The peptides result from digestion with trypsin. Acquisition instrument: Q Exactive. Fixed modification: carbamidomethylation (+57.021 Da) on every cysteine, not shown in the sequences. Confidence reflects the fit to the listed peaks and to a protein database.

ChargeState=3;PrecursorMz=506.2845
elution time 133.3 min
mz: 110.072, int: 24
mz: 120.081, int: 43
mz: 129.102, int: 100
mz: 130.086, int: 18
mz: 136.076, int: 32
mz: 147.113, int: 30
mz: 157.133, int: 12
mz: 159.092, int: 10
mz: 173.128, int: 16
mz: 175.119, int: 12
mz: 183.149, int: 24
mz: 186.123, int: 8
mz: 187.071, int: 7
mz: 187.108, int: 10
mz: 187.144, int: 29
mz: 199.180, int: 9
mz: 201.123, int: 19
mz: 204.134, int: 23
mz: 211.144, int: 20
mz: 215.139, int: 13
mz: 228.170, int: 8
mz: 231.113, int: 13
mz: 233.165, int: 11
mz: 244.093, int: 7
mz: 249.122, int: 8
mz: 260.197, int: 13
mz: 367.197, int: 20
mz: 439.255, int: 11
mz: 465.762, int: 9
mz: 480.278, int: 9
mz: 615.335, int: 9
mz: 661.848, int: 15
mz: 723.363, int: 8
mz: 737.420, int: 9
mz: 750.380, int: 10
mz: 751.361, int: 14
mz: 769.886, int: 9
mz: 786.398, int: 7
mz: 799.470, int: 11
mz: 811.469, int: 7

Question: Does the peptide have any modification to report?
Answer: No reportable modification.

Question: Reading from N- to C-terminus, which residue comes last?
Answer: It is lysine (K).

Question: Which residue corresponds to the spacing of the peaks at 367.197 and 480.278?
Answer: The separation is 113.081, consistent with leucine or isoleucine (L/I) at residue mass 113.084.

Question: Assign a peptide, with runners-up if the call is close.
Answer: VKPLLDQNELYGK
Certainty: 99%

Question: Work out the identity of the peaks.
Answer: 129.10 [y1-H2O]; 136.08 [immonium Y]; 147.11 [y1]; 204.13 [y2]; 367.20 [y3]; 211.14 [b2-NH3]; 130.09 [y1-NH3]; 439.26 [PLLD internal]; 187.11 [y2-NH3]; 480.28 [y4]; 723.36 [y6]; 186.12 [y2-H2O]; 228.17 [b2]

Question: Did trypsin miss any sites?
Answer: None.

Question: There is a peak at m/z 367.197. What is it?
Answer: The peak at m/z 367.197 is assigned to y3, which represents the last 3 residues (YGK), charge 1+.

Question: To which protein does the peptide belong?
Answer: Splicesome-associated factor 61 (sf3a3, Q6DRK2), residues 200 to 212.

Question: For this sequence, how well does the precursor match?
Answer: We calculate m/z 506.2838, so the error is +1.3 ppm.